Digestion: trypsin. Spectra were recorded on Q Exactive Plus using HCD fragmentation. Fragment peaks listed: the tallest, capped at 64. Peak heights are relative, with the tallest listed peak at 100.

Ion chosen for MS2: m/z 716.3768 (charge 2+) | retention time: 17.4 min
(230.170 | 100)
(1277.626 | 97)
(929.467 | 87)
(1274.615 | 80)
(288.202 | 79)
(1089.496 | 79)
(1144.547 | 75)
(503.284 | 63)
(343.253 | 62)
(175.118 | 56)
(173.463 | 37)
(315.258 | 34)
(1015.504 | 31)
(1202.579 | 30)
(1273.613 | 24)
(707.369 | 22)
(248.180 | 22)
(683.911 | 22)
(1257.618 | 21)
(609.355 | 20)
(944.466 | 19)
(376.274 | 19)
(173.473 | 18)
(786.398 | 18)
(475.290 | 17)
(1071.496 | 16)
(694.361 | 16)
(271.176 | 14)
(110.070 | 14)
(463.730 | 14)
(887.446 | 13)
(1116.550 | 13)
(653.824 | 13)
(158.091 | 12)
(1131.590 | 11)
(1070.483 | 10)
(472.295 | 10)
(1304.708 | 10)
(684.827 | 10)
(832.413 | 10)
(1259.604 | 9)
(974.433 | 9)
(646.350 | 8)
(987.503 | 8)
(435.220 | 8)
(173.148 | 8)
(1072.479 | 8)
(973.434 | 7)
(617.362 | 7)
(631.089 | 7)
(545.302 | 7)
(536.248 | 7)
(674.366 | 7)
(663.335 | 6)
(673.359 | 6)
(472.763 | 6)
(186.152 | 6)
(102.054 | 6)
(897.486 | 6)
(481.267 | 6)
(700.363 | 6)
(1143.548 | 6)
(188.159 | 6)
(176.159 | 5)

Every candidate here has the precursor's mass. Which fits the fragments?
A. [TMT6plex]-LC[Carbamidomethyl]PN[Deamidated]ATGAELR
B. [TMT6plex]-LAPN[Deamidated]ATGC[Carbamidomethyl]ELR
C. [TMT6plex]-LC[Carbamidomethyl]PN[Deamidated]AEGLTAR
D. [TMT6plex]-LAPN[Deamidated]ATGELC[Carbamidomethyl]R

Option A: [TMT6plex]-LC[Carbamidomethyl]PN[Deamidated]ATGAELR. Count the b and y ions that match: 14 for A, 7 for B, 9 for C and 4 for D.

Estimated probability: 90%
Matched peaks:
102.05 → E immonium
158.09 → y1-17
175.12 → y1
230.17 → whole tag
271.18 → y2-17
288.20 → y2
315.26 → a1
343.25 → b1
475.29 → a2
503.28 → b2
536.25 → y10-18^2
545.30 → y5
646.35 → y6
700.36 → y7-17
707.37 → prec-18^2
786.40 → b5
832.41 → y8
887.45 → b6
929.47 → y9
944.47 → b7
987.50 → a8
1015.50 → b8
1072.48 → y10-17
1089.50 → y10
1116.55 → a9
1144.55 → b9